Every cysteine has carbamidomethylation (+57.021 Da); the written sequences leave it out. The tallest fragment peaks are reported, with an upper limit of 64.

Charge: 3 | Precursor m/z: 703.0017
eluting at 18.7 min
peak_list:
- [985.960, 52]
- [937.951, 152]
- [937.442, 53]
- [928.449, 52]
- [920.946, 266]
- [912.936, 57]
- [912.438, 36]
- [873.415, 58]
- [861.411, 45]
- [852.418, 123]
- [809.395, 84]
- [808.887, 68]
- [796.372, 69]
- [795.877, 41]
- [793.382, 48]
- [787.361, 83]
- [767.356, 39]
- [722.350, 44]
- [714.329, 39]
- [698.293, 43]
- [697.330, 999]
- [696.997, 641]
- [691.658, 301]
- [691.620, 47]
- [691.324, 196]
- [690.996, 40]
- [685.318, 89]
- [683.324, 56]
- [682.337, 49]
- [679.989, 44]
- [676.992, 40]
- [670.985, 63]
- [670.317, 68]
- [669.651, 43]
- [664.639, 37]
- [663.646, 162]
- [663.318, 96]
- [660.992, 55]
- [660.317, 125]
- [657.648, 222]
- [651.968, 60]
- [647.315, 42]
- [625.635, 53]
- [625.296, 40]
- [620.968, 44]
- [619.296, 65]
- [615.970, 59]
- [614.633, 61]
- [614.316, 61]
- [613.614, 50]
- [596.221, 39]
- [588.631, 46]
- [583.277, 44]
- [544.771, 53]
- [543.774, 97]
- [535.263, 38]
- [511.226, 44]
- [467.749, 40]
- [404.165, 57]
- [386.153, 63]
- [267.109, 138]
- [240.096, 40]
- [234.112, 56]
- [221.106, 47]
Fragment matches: 697.330 (precursor-NH3³⁺); 696.997 (precursor-H2O³⁺); 920.946 (y15²⁺); 267.109 (b2); 852.418 (y14²⁺); 543.774 (y9²⁺); 685.318 (y11-NH3²⁺); 809.395 (b13²⁺+i); 787.361 (y13-NH3²⁺); 796.372 (y13²⁺+i); 808.887 (b13²⁺); 386.153 (b3-H2O); 873.415 (b14²⁺); 404.165 (b3); 912.936 (y15-NH3²⁺+i); 234.112 (y2); 937.442 (b15²⁺); 928.449 (b15-H2O²⁺); 985.960 (b16-NH3²⁺); 861.411 (y7); 511.226 (b8²⁺); 722.350 (y12²⁺); 795.877 (y13²⁺); 535.263 (y9-NH3²⁺); 912.438 (y15-NH3²⁺)
Proposed sequence: EHHLFGYHPQKELEQNT
P(correct): 0.99
Other possibilities: nothing close
Modifications: none; Molecular formula: C94H135N27O29; Theoretical neutral mass: 2105.9919 Da; Precursor error: -4.1 ppm; Explained intensity: 54%; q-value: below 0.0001; Precursor neutral mass: 2105.983 Da

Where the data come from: The sample was sourced from Flavobacterium sp. F52. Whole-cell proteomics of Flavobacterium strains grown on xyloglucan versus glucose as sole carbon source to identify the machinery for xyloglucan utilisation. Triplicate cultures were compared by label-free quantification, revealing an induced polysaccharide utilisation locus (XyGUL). Sample details: strain: DSM2064 (UW101); material: whole cells; medium: minimal A medium with glucose. Peptides were produced with trypsin as the protease. Instrument for these spectra: Orbitrap Fusion.